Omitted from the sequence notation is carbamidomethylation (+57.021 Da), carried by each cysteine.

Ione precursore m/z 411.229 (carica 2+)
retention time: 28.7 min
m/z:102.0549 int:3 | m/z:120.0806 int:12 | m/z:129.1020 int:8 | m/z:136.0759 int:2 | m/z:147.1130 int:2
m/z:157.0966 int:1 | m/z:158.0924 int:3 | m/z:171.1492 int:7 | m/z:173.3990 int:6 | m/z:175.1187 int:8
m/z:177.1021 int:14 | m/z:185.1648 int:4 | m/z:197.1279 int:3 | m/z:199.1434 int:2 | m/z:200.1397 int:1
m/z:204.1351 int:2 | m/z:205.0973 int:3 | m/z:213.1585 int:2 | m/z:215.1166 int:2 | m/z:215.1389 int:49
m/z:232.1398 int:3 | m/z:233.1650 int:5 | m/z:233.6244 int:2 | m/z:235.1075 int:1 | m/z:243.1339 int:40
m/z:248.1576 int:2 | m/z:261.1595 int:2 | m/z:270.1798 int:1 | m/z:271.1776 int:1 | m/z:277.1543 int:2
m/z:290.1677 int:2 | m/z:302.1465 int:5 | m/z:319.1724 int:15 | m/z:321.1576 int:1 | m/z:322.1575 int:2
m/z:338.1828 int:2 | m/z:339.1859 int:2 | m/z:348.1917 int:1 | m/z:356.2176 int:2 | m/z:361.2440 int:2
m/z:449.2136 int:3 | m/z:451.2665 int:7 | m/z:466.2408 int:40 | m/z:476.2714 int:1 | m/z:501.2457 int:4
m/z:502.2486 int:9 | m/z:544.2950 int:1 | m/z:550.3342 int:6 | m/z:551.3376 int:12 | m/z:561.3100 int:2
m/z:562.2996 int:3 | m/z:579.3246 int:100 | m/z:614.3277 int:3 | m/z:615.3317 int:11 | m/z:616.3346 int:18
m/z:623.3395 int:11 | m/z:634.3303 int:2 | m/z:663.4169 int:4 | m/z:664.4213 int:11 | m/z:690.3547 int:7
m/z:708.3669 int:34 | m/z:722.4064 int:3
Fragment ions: y1 (175.1187), y2 (232.1398), y3 (319.1724), y4 (466.2408), y4++ (233.6244), y5 (579.3246), y5++ (290.1677), y6 (708.3669), b2 (243.1339), b3 (356.2176), y1-NH3 (158.0924), y2-NH3 (215.1166), y3-NH3 (302.1465), y4-NH3 (449.2136), y5-H2O (561.3100), y5-NH3 (562.2996), y6-H2O (690.3547), a2 (215.1389), LF-CO internal (233.1650), FS internal (235.1075), LF internal (261.1595), LFS internal (348.1917), Imm-E (102.0549), Imm-F (120.0806)
ID: LELFSGR (almost certain, 99%)
Theoretical neutral mass: 820.4443 Da; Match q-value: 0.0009; Species: Ferrimicrobium acidiphilum; Precursor neutral mass: 820.443 Da

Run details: The sample is from Ferrimicrobium acidiphilum DSM 19497. Sample details: run type: fraction series; strain: DSM 19497; material: cells; fraction: basic reverse phase fraction 11. The protein sample was treated with trypsin for digestion. Fragmentation: HCD; instrument: Orbitrap Fusion.